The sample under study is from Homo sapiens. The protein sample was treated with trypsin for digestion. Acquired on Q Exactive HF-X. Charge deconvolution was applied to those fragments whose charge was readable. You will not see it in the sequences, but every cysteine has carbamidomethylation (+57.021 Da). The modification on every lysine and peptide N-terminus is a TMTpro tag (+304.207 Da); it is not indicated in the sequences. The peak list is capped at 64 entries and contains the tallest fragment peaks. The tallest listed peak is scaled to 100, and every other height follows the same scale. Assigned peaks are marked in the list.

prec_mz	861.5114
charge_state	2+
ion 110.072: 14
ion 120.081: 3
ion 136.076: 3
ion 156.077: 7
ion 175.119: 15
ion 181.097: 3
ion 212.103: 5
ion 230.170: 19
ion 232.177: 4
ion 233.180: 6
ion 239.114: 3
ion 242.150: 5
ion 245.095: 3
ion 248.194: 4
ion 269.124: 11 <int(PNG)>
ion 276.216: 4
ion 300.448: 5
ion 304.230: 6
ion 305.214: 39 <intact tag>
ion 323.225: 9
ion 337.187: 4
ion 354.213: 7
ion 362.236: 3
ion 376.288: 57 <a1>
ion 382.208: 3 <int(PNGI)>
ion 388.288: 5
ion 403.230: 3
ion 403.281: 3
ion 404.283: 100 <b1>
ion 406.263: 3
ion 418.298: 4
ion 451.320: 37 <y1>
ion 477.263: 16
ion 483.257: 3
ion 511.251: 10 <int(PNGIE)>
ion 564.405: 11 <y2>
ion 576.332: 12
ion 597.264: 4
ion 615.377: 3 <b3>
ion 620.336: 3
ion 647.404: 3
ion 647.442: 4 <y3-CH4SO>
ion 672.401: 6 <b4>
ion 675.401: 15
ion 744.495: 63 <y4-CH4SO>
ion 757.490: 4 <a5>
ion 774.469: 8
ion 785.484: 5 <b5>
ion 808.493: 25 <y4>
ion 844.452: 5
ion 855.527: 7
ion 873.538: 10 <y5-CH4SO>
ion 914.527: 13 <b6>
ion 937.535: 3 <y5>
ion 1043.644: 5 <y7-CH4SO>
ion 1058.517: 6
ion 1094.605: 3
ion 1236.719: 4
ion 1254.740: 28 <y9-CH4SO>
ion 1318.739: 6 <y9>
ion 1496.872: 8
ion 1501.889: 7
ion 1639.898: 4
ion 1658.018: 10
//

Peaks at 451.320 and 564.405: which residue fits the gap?
Difference 113.085, in line with leucine or isoleucine (L/I) (residue mass 113.084).

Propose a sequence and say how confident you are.
VPNGIEPM(+15.99)LK
Conf.: firm

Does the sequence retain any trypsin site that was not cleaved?
No.

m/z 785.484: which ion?
m/z 785.484 is identified as b5, representing the first 5 residues (VPNGI), charge 1+.

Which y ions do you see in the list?
y1, y2, y4, y5 and y9.